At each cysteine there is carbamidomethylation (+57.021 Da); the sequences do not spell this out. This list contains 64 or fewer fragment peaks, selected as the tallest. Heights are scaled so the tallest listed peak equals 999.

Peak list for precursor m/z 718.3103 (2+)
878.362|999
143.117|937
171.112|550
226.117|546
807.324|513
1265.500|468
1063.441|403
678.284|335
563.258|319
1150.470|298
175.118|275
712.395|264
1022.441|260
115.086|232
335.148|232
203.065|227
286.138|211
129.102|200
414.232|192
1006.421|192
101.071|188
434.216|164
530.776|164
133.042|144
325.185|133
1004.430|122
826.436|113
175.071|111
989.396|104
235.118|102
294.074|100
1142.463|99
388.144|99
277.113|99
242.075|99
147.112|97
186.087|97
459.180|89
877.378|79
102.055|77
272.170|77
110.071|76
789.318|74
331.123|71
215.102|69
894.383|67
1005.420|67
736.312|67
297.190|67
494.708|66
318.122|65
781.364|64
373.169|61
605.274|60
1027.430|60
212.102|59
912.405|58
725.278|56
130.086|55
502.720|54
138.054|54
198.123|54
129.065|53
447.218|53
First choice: AVDSGQAEDEVCR, probability 0.99
Modifications: only the fixed ones; Formula: C55H90N18O25S; Calculated mass: 1434.6045 Da; Mass error: +1.1 ppm; Explained intensity: 64%; Cleavages seen: 11 of 12; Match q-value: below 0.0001; Protein's organism: Sparus aurata; Precursor neutral mass: 1434.606 Da; Residues whose order the peaks leave open: A1-V2
Assigned peaks: 101.071 -> imm(Q), 102.055 -> imm(E), 133.042 -> imm(C(cam)), 143.117 -> a2, 171.112 -> b2, 175.071 -> int(DS-CO), 175.118 -> y1, 186.087 -> int(GQ), 203.065 -> int(DS), 215.102 -> int(VD), 286.138 -> b3, 318.122 -> y2-NH3, 335.148 -> y2, 373.169 -> b4, 388.144 -> int(DSGQ), 434.216 -> y3, 494.708 -> y8-H2O^2, 563.258 -> y4, 678.284 -> y5, 789.318 -> y6-H2O, 807.324 -> y6, 878.362 -> y7, 989.396 -> y8-NH3, 1006.421 -> y8, 1063.441 -> y9, 1150.470 -> y10, 1265.500 -> y11

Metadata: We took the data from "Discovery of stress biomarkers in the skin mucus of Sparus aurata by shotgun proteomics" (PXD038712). In terms of species, the sample is from Sparus aurata. Skin mucus diluted, solubilised with DTT/EDTA buffer, cleaned up with a 2D clean-up kit, SP3 preparation, trypsin/LysC digestion; nanoLC C18 (50 cm) on Q Exactive, positive DDA top-10 HCD. Sample details: material: skin mucus; treatment: hypoxia. Enzyme: trypsin. The instrument used was Q Exactive.